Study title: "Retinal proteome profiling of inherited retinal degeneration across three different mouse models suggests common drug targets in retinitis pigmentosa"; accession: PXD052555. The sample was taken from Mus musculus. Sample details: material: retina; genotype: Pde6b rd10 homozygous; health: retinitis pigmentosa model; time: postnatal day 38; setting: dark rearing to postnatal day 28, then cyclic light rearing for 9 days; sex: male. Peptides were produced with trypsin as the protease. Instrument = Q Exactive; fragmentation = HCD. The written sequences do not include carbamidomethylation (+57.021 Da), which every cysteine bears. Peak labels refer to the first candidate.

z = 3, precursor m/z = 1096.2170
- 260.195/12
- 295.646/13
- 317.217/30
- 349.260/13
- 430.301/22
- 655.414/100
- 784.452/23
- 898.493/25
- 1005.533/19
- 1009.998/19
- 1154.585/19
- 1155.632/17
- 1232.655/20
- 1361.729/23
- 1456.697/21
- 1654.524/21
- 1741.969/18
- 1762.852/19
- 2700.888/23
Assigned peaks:
260.195: y2 +LK
317.217: y3 +G
430.301: y4 +L
655.414: y6 +PQ
784.452: y7 +E
898.493: y8 +N
1232.655: b11
Hits:
* KPPVPLDWAEVQSQGEANADQQNEPQLGLK, toss-up